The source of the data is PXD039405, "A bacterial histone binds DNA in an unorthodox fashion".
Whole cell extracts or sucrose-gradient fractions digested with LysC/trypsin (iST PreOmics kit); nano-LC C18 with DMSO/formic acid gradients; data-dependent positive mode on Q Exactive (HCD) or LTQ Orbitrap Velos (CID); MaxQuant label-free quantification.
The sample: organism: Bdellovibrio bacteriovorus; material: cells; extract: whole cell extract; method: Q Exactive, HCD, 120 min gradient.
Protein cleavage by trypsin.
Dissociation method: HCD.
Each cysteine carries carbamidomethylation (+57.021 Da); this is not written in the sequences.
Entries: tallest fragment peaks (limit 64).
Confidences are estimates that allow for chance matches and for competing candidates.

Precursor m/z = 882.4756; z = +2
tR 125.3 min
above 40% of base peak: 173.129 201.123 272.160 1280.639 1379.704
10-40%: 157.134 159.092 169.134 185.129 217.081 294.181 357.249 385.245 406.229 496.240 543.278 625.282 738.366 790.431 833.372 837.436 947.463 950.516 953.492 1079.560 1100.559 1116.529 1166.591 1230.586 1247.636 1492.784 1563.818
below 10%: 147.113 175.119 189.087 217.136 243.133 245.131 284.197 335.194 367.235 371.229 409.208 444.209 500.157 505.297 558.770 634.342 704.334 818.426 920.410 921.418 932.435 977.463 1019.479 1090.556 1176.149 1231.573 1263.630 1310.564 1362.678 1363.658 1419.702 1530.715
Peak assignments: 147.113 is y1 +K, 294.181 is y2 +F, 409.208 is y3 +D, 496.240 is y4 +S, 625.282 is y5 +E, 738.366 is y6 +L, 837.436 is y7 +V, 950.516 is y8 +L, 1079.560 is y9 +E, 1166.591 is y10 +S, 1280.639 is y11 +N, 1379.704 is y12 +V, 1492.784 is y13 +I, 1563.818 is y14 +A, 201.123 is b2 +TV, 272.160 is b3 +A, 385.245 is b4 +I, 1362.678 is y12-NH3, 367.235 is b4-H2O, 173.129 is a2, 357.249 is a4, 157.134 is internal AI-CO, 185.129 is internal AI, 243.133 is internal EL, 284.197 is internal VAI, 444.209 is internal NSEL
Interpretation: TVAIVNSELVLESDFK
Confidence: 99%
Chemical formula: C79H130N18O27
Error: +0.8 ppm
Intensity explained: 62%
Observed mass: 1762.937 Da
Order not fixed by the main ion series: T1-V2
Probable second peptide in the scan: SEEGNFFYGVEVASTK (2+, m/z 882.41): 217.081 is b2, 335.194 is y3, 406.229 is y4, 505.297 is y5, 634.342 is y6, 790.431 is y8, 953.492 is y9, 1100.559 is y10, 1247.636 is y11